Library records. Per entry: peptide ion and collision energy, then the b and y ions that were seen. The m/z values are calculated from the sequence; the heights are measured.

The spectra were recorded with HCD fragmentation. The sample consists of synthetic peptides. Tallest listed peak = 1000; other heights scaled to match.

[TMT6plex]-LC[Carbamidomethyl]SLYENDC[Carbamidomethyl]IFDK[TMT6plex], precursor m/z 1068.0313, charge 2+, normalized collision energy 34
343.2543(293) b1
376.2757(1000) y1
491.3027(171) y2
503.2849(195) b2
590.3170(195) b3
638.3711(244) y3
703.4010(317) b4
751.4551(49) y4
866.4644(219) b5
911.4858(268) y5
995.5070(171) b6
1026.5127(73) y6
1109.5498(73) b7
1140.5557(122) y7
1224.5768(219) b8
1269.5983(122) y8
1384.6074(98) b9
1432.6616(122) y9
1497.6915(49) b10
1632.7777(49) y11
1759.7869(98) b12
1792.8083(49) y12

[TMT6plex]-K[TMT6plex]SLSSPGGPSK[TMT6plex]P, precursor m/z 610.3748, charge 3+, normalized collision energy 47
116.0706(330) y1
294.2177(380) b1 2+
337.7337(1000) b2 2+
394.2757(700) b3 2+
437.7917(730) b4 2+
473.3285(380) y2
481.3078(490) b5 2+
558.3448(270) b7 2+
560.3605(360) y3
586.8556(300) b8 2+
587.4281(540) b1
657.4133(410) y4
674.4601(370) b2
714.4348(250) y5
771.4562(360) y6
787.5442(180) b3
868.5090(220) y7
874.5762(300) b4
961.6083(190) b5
1042.5730(40) y9
1115.6825(50) b7
1172.7040(80) b8

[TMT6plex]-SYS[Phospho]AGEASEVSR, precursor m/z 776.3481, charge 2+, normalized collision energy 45
175.1190(1000) y1
262.1510(230) y2
317.2022(800) b1
361.2194(490) y3
480.2656(260) b2
490.2620(80) y4
577.2940(110) y5
648.3311(340) y6
775.3225(30) b5
777.3737(30) y7
834.3952(140) y8
904.3651(30) b6
905.4323(130) y9